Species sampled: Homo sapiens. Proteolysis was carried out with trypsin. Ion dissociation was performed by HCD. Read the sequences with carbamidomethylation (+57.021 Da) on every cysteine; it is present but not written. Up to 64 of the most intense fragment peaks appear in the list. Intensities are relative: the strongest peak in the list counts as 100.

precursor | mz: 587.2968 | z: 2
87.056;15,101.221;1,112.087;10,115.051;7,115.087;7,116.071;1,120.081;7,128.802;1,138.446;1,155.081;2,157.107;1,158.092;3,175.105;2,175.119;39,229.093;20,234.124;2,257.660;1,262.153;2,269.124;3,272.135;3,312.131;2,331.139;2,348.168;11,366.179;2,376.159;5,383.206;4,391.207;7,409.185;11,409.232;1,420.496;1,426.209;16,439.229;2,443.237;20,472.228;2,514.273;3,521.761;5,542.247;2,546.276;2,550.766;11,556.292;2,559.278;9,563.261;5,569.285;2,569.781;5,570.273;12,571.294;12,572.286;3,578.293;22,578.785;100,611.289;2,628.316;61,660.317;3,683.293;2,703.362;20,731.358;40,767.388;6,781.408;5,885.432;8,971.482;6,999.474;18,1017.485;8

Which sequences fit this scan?
GGNFR(me)GGAPGNR, very strong

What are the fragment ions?
175.12	y1
443.24	y4
514.27	y5
571.29	y6
628.32	y7
115.05	b2
229.09	b3
376.16	b4
546.28	b5
660.32	b7
731.36	b8
366.18	b8(2+)
885.43	b10
999.47	b11
157.11	y1-H2O
158.09	y1-NH3
272.14	y2-NH3
426.21	y4-NH3
611.29	y7-NH3
781.41	y8-NH3
391.21	y8-NH3(2+)
521.76	y10-NH3(2+)
87.06	a2
348.17	a4
703.36	a8
971.48	a11
578.29	precursor-H2O(2+)
578.79	precursor-NH3(2+)
155.08	int PG
269.12	int PGN
112.09	R-NH3 immonium
120.08	F immonium